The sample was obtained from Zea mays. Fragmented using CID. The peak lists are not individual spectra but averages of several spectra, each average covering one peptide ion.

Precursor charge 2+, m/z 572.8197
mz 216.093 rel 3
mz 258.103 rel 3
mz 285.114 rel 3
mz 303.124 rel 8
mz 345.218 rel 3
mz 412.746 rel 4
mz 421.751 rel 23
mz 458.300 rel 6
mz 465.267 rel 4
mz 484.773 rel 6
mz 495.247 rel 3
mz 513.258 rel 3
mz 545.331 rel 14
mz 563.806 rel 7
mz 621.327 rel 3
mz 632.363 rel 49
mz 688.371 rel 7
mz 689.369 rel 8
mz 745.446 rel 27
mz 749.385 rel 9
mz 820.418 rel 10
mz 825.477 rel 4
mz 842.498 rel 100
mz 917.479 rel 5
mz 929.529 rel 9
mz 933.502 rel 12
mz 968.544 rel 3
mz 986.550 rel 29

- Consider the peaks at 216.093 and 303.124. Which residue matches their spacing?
  The spacing comes out at 87.031. That corresponds to serine (S), residue mass 87.032.

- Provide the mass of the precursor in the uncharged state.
  1143.625 Da = 2 × (m/z − 1.00728).

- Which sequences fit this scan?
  {"SAGSPLSSLLGR": "confident"}

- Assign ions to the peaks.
  b3 (216.093), b4-18 (285.114), b4 (303.124), y3 (345.218), y8-18^2+ (412.746), y8^2+ (421.751), y4 (458.300), y9^2+ (465.267), y10-18^2+ (484.773), b6-18 (495.247), b6 (513.258), y5 (545.331), p-18^2+ (563.806), y6 (632.363), y7 (745.446), y8-17 (825.477), y8 (842.498), y9 (929.529), y10-18 (968.544), y10 (986.550)

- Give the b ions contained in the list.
  b3, b4 and b6.

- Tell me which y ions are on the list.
  y3, y4, y5, y6, y7, y8, y9 and y10.

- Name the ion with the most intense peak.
  You are looking at y8 at m/z 842.498, which corresponds to the last 8 residues (PLSSLLGR), charge 1+.